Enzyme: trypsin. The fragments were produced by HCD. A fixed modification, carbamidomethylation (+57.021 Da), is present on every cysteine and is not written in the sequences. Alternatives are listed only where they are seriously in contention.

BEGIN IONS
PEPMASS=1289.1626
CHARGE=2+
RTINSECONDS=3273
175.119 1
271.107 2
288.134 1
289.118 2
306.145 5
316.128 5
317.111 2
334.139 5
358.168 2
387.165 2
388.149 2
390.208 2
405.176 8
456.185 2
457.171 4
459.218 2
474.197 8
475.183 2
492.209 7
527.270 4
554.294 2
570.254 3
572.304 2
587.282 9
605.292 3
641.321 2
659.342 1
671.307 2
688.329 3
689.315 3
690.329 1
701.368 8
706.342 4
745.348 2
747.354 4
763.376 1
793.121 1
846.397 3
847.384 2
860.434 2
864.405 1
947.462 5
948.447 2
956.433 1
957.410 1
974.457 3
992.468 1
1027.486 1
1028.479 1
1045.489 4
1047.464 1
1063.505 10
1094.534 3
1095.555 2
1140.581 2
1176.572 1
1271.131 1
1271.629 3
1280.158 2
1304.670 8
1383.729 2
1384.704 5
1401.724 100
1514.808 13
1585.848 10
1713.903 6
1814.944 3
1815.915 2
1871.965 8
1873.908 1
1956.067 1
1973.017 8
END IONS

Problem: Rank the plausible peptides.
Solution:
1) (+42.01)-QYASLTGTQALPPLFSLGYHQSR, almost certain, 99%

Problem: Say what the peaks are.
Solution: 175.119 [y1]; 306.145 [a2]; 316.128 [b2-H2O]; 317.111 [b2-NH3]; 334.139 [b2]; 387.165 [b3-H2O]; 388.149 [b3-NH3]; 390.208 [y3]; 405.176 [b3]; 474.197 [b4-H2O]; 475.183 [b4-NH3]; 492.209 [b4]; 527.270 [y4]; 587.282 [b5-H2O]; 605.292 [b5]; 688.329 [b6-H2O]; 689.315 [b6-NH3]; 690.329 [y5]; 701.368 [y12++]; 706.342 [b6]; 745.348 [b7-H2O]; 747.354 [y6]; 846.397 [b8-H2O]; 847.384 [b8-NH3]; 860.434 [y7]; 864.405 [b8]; 947.462 [y8]; 974.457 [b9-H2O]; 992.468 [b9]; 1045.489 [b10-H2O]; 1063.505 [b10]; 1094.534 [y9]; 1176.572 [b11]; 1280.158 [precursor-H2O++]; 1304.670 [y11]; 1383.729 [y12-H2O]; 1384.704 [y12-NH3]; 1401.724 [y12]; 1514.808 [y13]; 1585.848 [y14]; 1713.903 [y15]; 1814.944 [y16]; 1871.965 [y17]; 1973.017 [y18]

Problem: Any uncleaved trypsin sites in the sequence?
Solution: No, none.

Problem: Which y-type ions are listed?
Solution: y1, y3, y4, y5, y6, y7, y8, y9, y11, y12, y13, y14, y15, y16, y17 and y18.

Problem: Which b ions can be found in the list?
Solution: b2, b3, b4, b5, b6, b8, b9, b10 and b11.